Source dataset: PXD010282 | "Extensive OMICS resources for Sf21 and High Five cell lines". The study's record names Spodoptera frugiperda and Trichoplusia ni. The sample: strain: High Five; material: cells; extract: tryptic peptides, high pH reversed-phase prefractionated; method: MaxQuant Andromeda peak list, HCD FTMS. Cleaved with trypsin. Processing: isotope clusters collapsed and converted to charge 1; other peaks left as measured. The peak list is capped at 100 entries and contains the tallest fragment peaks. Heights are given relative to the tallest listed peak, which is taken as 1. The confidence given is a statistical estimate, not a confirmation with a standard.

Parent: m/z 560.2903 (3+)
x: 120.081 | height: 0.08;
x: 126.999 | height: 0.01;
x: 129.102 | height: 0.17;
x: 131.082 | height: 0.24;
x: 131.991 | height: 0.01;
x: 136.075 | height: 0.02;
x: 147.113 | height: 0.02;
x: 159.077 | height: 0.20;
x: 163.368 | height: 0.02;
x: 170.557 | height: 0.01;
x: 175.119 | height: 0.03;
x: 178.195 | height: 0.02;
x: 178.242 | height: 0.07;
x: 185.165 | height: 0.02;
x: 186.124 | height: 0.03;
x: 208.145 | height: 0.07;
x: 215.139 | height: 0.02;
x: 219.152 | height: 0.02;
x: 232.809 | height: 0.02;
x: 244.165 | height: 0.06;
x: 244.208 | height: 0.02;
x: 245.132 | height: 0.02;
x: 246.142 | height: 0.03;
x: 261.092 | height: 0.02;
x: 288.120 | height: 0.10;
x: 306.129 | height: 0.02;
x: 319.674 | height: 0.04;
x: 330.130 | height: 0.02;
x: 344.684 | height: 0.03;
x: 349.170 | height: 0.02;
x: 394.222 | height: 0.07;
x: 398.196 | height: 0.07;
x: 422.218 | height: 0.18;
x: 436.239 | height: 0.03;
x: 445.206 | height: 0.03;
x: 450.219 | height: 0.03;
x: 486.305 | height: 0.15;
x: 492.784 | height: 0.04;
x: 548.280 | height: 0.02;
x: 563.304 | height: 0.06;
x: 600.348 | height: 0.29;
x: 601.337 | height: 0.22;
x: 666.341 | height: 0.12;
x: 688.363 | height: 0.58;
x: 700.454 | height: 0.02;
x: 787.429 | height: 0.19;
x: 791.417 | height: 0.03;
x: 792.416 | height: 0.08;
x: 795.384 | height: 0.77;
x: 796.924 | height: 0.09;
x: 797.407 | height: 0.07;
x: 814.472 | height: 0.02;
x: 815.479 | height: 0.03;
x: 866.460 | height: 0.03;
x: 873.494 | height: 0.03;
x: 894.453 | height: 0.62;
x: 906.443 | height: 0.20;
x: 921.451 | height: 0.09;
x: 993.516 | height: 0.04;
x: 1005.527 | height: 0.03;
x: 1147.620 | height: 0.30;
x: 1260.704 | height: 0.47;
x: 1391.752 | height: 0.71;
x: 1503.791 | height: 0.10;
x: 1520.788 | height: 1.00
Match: SAEMLYLRDPLNTR
Est. probability: 50%
Alternative assignments: SAEMLYIRDPLNTR (prob. 50%)
Mass alone cannot separate the I and L versions.
Fragment ions (top candidate): 131.082 (a2+), 136.075 (Imm-Y), 159.077 (b2+), 175.119 (y1+), 245.132 (internal ML), 261.092 (internal EM), 288.120 (b3+), 436.239 (y7++), 492.784 (y8++), 548.280 (internal YLRD), 600.348 (y5+), 1147.620 (y9+), 1260.704 (y10+), 1391.752 (y11+), 1520.788 (y12+)